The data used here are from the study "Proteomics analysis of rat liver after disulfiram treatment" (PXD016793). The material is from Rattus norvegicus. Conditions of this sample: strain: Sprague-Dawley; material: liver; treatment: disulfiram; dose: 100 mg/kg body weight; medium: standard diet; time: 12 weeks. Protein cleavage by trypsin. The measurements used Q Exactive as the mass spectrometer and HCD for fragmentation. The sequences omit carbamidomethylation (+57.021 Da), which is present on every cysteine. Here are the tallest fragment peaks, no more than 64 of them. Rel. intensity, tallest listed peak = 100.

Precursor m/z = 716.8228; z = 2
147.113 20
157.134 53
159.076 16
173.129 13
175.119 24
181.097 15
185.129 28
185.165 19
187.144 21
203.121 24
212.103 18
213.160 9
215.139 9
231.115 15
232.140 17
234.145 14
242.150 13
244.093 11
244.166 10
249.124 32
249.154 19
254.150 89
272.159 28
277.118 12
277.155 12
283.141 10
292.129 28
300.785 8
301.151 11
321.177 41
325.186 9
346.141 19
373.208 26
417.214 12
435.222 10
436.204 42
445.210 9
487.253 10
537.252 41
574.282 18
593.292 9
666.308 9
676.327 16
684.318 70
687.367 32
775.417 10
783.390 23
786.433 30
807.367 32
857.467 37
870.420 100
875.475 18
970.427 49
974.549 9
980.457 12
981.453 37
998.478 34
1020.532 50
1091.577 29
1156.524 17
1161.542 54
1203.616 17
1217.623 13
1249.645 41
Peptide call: EFSVYMTK[+100.0160]DGR
Assignment confidence: 40%
Other contenders: none
Precursor neutral mass: 1431.631 Da
What each peak is:
147.113 20 ?
157.134 53 ?
159.076 16 ?
173.129 13 ?
175.119 24 y1
181.097 15 ?
185.129 28 ?
185.165 19 ?
187.144 21 ?
203.121 24 ?
212.103 18 ?
213.160 9 ?
215.139 9 ?
231.115 15 ?
232.140 17 y2
234.145 14 ?
242.150 13 ?
244.093 11 ?
244.166 10 ?
249.124 32 a2
249.154 19 ?
254.150 89 ?
272.159 28 ?
277.118 12 b2
277.155 12 ?
283.141 10 ?
292.129 28 ?
300.785 8 ?
301.151 11 ?
321.177 41 ?
325.186 9 ?
346.141 19 b3-18
373.208 26 ?
417.214 12 ?
435.222 10 ?
436.204 42 ?
445.210 9 b4-18
487.253 10 ?
537.252 41 ?
574.282 18 ?
593.292 9 ?
666.308 9 ?
676.327 16 y5
684.318 70 ?
687.367 32 ?
775.417 10 ?
783.390 23 ?
786.433 30 ?
807.367 32 y6
857.467 37 ?
870.420 100 ?
875.475 18 ?
970.427 49 y7
974.549 9 ?
980.457 12 ?
981.453 37 ?
998.478 34 ?
1020.532 50 ?
1091.577 29 ?
1156.524 17 y9
1161.542 54 ?
1203.616 17 ?
1217.623 13 ?
1249.645 41 ?